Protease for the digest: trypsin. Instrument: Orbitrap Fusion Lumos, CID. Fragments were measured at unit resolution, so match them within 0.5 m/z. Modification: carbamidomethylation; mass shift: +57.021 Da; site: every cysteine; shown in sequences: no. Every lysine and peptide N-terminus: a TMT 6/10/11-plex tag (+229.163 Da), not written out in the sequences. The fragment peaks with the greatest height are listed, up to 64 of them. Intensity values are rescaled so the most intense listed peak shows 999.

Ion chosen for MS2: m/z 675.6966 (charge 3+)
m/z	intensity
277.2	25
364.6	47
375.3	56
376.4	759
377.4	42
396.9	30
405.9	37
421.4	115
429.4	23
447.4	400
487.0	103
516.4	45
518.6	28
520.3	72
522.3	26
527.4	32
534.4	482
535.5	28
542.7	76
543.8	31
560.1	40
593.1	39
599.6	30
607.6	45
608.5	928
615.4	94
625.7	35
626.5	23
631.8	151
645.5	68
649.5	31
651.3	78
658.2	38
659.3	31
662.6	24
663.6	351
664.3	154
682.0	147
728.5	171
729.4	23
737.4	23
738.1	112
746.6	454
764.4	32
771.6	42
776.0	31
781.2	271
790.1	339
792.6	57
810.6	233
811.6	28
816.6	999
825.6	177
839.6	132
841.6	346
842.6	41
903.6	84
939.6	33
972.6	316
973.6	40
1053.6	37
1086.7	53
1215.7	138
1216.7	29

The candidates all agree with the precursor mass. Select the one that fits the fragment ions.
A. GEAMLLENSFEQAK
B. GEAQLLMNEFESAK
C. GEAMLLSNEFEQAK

(B)
Matched b and y fragment ions: 4 for A, 18 for B and 3 for C.

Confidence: 99%
Matched peaks:
376.4 y1+
377.4 y1+ 13C
405.9 y5++
421.4 b6++
429.4 y2-H2O+
447.4 y2+
487.0 b7++
516.4 y3-H2O+
527.4 y7++
534.4 y3+
535.5 y3+ 13C
593.1 y8++
608.5 b9++
615.4 b4+
645.5 y4-H2O+
649.5 y9++
663.6 y4+
682.0 b10++
728.5 b5+
729.4 b5+ 13C
737.4 b11-H2O++
746.6 b11++
781.2 b12-H2O++
790.1 b12++
792.6 y5-H2O+
810.6 y5+
811.6 y5+ 13C
816.6 b13-H2O++
825.6 b13++
841.6 b6+
842.6 b6+ 13C
939.6 y6+
972.6 b7+
973.6 b7+ 13C
1053.6 y7+
1086.7 b8+
1215.7 b9+
1216.7 b9+ 13C